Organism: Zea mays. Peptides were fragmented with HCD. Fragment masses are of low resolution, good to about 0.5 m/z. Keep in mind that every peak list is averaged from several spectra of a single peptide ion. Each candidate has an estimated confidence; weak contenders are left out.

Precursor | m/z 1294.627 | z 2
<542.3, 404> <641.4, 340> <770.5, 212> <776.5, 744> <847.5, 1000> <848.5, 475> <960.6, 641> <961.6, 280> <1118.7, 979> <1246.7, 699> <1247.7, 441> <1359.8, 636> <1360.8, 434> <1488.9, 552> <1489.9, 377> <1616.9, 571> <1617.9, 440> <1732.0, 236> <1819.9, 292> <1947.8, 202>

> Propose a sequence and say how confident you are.
AIELDVESDGAELQSALAEWTGQR (high, 99%)

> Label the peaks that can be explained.
542.3 b5; 641.4 b6; 770.5 b7; 776.5 y6; 847.5 y7; 848.5 y7 isotope; 960.6 y8; 961.6 y8 isotope; 1118.7 y10; 1246.7 y11; 1247.7 y11 isotope; 1359.8 y12; 1360.8 y12 isotope; 1488.9 y13; 1489.9 y13 isotope; 1616.9 y15; 1617.9 y15 isotope; 1732.0 y16; 1947.8 y18

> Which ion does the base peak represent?
m/z 847.5 is assigned as y7, that is, the last 7 residues (AEWTGQR), charge 1+.

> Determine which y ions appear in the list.
y6, y7, y8, y10, y11, y12, y13, y15, y16 and y18.